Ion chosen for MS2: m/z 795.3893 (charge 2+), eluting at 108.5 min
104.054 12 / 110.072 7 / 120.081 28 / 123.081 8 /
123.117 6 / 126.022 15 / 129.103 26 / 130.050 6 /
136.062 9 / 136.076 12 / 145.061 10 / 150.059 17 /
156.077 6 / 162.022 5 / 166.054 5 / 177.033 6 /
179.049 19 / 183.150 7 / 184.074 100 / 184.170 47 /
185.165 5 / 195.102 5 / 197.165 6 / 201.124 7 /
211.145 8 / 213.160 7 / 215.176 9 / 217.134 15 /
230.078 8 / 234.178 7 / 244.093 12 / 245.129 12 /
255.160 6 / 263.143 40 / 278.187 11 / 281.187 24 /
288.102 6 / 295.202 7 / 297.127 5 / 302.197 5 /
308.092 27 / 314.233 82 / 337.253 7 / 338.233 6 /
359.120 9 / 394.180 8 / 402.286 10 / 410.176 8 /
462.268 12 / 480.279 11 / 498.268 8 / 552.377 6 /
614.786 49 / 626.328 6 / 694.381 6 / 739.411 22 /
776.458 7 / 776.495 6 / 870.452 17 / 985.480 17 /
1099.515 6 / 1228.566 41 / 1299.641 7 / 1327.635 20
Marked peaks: 150.06 is y1 +M; 263.14 is y2 +L; 498.27 is b4; 626.33 is b5 +Q; 739.41 is b6 +L; 870.45 is b7 +M; 985.48 is b8 +D; 1099.52 is b9 +N; 1228.57 is b10 +E; 614.79 is b10++; 1327.64 is b11 +V; 1299.64 is a11; 359.12 is DNE internal; 104.05 is imm(M)
Matches:
1) (ac)-ADLRQLMDNEVLM	0.99
Modifications: acetylation on the N-terminus
Elemental formula: C66H112N18O23S2
Explained intensity: 28%
Bond coverage: 9 of 12
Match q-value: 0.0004
From protein: Microsomal glutathione S-transferase 1 (Mgst1, Q91VS7)
Protein's organism: Mus musculus
Precursor neutral mass: 1588.764 Da

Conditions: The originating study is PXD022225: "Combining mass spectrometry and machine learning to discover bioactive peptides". Sample from Mus musculus. Measurement was carried out with no protease digestion. Frag. method: HCD.